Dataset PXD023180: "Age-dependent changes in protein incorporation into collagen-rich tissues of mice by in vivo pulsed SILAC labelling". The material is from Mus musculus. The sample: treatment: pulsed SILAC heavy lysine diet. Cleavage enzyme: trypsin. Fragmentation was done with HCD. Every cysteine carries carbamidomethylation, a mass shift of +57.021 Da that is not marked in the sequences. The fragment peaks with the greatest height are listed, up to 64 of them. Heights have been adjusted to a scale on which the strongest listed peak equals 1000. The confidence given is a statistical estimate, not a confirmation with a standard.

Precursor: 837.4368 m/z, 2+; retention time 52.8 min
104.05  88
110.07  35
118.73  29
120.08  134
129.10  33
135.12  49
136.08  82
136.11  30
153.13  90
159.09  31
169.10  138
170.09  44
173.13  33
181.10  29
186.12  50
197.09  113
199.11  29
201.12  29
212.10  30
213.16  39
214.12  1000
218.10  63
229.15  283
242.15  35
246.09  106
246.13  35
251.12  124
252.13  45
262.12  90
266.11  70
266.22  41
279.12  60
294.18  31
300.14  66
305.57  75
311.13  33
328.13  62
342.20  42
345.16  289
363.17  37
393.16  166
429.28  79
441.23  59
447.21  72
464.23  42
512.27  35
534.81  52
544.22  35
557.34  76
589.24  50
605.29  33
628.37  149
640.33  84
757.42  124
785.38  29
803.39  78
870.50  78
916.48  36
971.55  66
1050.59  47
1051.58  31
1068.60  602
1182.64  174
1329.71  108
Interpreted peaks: y(1) (153.13), y(2) (266.22), y(3) (429.28), y(4) (557.34), y(5) (628.37), y(6) (757.42), y(7) (870.50), y(8) (971.55), y(9) (1068.60), y(9)^2 (534.81), y(10) (1182.64), y(11) (1329.71), b(2) (214.12), b(3) (345.16), y(1)-18 (135.12), y(1)-17 (136.11), y(9)-18 (1050.59), y(9)-17 (1051.58), b(2)-17 (197.09), b(3)-17 (328.13), b(5)-17 (589.24), a(2) (186.12), internal PT-18 (181.10), internal PT (199.11), internal NP (212.10), internal NM-28 (218.10), internal NM (246.09), internal MF-28 (251.12), internal FN (262.12), internal MF (279.12), internal AQY (363.17), internal NMF (393.16), internal PTLE (441.23), internal PTLEA (512.27), internal PTLEAQ (640.33), imm(M) (104.05), imm(F) (120.08), imm(Y) (136.08)
Shortlist:
  VNMFNPTLEAQYIK(+6), probability 99%
Chemical formula: C70[13C]6H118N18O22S
Calculated mass: 1672.8590 Da
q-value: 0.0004
Taxon: Mus musculus
Measured neutral mass: 1672.859 Da
Stretches of unproven order: V1-N2